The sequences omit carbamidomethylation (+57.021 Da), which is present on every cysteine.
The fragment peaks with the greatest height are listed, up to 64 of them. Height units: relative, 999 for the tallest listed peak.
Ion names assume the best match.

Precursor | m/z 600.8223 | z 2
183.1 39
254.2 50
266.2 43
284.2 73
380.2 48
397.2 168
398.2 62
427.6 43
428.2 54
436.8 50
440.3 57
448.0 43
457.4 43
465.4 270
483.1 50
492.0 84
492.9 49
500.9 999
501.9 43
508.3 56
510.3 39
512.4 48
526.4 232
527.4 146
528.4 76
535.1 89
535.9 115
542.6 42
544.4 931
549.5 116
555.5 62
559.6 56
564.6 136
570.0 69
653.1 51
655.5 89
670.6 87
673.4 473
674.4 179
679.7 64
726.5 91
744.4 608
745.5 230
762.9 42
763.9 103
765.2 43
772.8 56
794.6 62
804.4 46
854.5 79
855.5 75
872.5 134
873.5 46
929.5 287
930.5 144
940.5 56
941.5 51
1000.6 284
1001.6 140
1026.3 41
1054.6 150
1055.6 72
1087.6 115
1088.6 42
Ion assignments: 500.9: y9^2, 544.4: y10^2, 744.4: y6, 673.4: y5, 929.5: y8, 1000.6: y9, 465.4: y8^2, 526.4: y4, 745.5: y6 M+1, 674.4: y5 M+1, 397.2: y3, 1054.6: b10, 930.5: y8 M+1, 1001.6: y9 M+1, 872.5: y7, 1087.6: y10, 492.0: y9-18^2, 854.5: y7-18, 284.2: y2, 1055.6: b10 M+1, 398.2: y3 M+1, 440.3: b5-17, 508.3: y4-18, 436.8: y7^2, 254.2: b3-18, 380.2: y3-17, 804.4: b8, 873.5: y7 M+1, 266.2: y2-18, 1088.6: y10 M+1, 183.1: b2-18, 510.3: b6-18
Match: ISAGQAFELHK (confident, 99%)
Molecular formula: C54H85N15O16; Mass error: +0.1 ppm; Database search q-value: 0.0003; Neutral mass: 1199.630 Da; Order not fixed by the main ion series: none

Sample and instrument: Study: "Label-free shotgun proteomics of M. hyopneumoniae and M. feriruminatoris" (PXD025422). Species in the dataset: Mesomycoplasma hyopneumoniae 232 and Mycoplasma feriruminatoris. Conditions of this sample: strain: 232; material: cells; medium: Hayflick medium without glucose with 0.5% sodium pyruvate; time: 48 h growth. The digest was prepared with trypsin. Data were collected with CID fragmentation on LTQ Orbitrap Velos. The fragment scans are low resolution (about ±0.5 m/z).